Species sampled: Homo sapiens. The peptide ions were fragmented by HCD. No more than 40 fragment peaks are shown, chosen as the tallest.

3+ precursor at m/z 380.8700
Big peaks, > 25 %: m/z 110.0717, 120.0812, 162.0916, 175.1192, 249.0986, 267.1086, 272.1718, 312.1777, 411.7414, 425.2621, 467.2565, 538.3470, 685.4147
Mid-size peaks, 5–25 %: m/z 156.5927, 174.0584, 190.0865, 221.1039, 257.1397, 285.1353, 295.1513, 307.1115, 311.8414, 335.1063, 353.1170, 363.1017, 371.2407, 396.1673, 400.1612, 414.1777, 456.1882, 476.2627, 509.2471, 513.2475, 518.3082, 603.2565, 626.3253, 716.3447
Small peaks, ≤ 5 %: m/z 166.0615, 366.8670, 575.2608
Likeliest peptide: (+42.01)-FEHFLLHR
Est. probability: 0.99
Also possible: none found
Modifications: acetylation on the N-terminus
Formula: C55H77N15O12
Mass error: +0.5 ppm
Backbone bonds with an ion: 7 of 7
Residues the ladder does not order: none
Marked peaks: imm(H) (110.0717), imm(F) (120.0812), y2 2+ (156.5927), a1 (162.0916), y1 (175.1192), b1 (190.0865), EH-H2O internal (249.0986), HF-CO internal (257.1397), EH internal (267.1086), HF internal (285.1353), y2-NH3 (295.1513), y2 (312.1777), EHF-H2O internal (396.1673), y6 2+ (411.7414), EHF internal (414.1777), y3 (425.2621), b3 (456.1882), y7-H2O 2+ (467.2565), y7 2+ (476.2627), y4 (538.3470), a4 (575.2608), b4 (603.2565), y5 (685.4147), b5 (716.3447)